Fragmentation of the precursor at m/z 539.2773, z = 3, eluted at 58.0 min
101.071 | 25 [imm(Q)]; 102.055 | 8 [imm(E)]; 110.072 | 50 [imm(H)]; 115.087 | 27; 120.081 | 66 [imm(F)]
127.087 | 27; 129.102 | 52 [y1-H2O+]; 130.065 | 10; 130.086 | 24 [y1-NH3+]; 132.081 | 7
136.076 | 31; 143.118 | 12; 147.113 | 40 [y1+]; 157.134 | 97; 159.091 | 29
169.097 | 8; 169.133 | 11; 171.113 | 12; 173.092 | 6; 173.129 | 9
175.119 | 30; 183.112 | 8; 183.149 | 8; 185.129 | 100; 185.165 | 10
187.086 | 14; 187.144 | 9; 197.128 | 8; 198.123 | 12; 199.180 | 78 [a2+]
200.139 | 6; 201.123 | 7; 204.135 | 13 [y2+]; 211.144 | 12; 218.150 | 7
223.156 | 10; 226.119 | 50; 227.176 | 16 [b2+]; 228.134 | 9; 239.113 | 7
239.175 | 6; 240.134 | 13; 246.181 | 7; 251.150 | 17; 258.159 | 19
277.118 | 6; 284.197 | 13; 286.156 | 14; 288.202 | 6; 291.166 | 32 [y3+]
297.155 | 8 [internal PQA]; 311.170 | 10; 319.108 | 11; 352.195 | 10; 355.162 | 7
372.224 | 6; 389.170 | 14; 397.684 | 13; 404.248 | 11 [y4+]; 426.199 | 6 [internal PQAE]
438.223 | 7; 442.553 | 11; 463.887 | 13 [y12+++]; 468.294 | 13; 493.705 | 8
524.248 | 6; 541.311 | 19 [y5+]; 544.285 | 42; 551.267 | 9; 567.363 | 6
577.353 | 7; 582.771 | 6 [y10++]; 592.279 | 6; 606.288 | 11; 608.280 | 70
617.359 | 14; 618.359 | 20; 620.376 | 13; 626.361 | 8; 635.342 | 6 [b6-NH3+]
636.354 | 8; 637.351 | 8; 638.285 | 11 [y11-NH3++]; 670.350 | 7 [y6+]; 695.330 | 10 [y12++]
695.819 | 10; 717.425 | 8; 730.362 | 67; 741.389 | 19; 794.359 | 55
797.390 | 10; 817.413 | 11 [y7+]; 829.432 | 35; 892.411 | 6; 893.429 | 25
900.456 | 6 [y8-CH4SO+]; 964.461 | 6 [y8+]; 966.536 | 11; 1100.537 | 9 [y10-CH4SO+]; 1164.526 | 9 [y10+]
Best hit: LLPQAEM[+15.9949]FEHLSGK 0.99
Modified residues: oxidation on M7
Elemental formula: C72H114N18O22S
Monoisotopic mass: 1614.8076 Da
Error: +1.5 ppm
Share of listed intensity explained: 30%
Bond coverage: 10 of 13
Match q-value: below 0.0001
Source protein: Microtubule-actin cross-linking factor 1, isoforms 1/2/3/4/5 (MACF1, Q9UPN3)
Taxon: Homo sapiens
Neutral mass: 1614.810 Da
Residues the ladder does not order: P3-Q4, A5-E6

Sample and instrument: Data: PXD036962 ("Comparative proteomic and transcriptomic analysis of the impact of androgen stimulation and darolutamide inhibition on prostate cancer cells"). The origin of the sample is Homo sapiens. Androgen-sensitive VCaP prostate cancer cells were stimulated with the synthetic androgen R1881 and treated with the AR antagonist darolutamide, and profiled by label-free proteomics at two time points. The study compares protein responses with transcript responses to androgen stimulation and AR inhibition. Digestion: trypsin. Tandem mass spectra were obtained on Q Exactive Plus by means of HCD fragmentation.